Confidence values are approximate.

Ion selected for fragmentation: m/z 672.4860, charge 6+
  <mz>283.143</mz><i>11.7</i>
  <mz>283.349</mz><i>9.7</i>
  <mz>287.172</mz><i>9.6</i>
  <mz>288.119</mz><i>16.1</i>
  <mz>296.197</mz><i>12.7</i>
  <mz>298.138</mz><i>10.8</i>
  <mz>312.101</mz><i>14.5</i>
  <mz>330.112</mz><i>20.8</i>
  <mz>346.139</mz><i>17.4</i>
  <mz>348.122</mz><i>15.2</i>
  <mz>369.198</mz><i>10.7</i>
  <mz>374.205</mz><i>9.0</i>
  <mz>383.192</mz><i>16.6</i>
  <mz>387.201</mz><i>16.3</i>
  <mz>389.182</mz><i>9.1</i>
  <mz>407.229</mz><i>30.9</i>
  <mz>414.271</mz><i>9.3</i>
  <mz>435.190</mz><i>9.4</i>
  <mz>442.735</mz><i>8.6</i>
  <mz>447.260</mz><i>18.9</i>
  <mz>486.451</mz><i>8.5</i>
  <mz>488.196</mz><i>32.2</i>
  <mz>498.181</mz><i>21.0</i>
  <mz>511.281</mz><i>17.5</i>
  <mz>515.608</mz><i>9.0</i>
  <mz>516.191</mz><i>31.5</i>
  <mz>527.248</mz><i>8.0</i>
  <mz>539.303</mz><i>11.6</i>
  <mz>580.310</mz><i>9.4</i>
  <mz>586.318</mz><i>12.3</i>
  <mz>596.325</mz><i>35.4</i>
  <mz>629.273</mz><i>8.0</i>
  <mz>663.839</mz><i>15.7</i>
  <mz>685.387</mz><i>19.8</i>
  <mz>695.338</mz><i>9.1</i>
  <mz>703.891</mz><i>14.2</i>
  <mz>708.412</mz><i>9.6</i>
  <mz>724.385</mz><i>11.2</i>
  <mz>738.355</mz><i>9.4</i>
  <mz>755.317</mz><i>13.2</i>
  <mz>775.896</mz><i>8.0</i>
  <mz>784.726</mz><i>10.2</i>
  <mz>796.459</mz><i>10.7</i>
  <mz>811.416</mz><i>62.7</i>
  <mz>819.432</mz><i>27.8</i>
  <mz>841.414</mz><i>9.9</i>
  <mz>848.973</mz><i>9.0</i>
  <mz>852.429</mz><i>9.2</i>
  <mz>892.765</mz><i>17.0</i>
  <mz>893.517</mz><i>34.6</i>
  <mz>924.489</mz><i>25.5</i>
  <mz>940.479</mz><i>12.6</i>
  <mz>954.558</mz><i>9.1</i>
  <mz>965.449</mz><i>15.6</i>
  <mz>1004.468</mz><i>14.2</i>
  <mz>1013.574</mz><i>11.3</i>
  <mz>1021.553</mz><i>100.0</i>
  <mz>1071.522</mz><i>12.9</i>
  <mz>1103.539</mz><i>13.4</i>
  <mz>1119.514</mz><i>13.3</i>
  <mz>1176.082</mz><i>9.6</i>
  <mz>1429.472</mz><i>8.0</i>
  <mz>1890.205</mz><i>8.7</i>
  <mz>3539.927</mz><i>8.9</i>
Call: EMSWIADTFATTMGHYDINAHAC[Carbamidomethyl]VTGKPISQGGIHGR (90%)
Molecular formula: C174H265N51O54S3
Share of listed intensity explained: 42%
Bonds covered: 11 of 36
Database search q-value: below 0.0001
Protein's organism: Dicentrarchus labrax
Stretches of unproven order: E1-S3, W4-T12, M13-H15, Y16-H21, A22-C23, V24-K27, P28-I29, G33-I34, H35-R37
What each peak is: [(369.198, "y3"), (539.303, "y5"), (596.325, "y6"), (724.385, "y7"), (811.416, "y8"), (1021.553, "y10"), (511.281, "y10²⁺"), (703.891, "y14²⁺"), (819.432, "y16²⁺"), (1176.082, "y22²⁺"), (892.765, "y25³⁺"), (348.122, "b3"), (330.112, "b3-H2O"), (516.191, "b4-H2O"), (629.273, "b5-H2O"), (287.172, "internal-TGK"), (288.119, "internal-ADT"), (387.201, "internal-SWI"), (435.190, "internal-ADTF")]

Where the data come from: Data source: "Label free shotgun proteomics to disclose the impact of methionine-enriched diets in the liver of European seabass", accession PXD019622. In terms of species, the sample is from Dicentrarchus labrax. Sample details: material: liver; time: 85 days of feeding. The proteins were cleaved with trypsin. Note that the instrument was Q Exactive.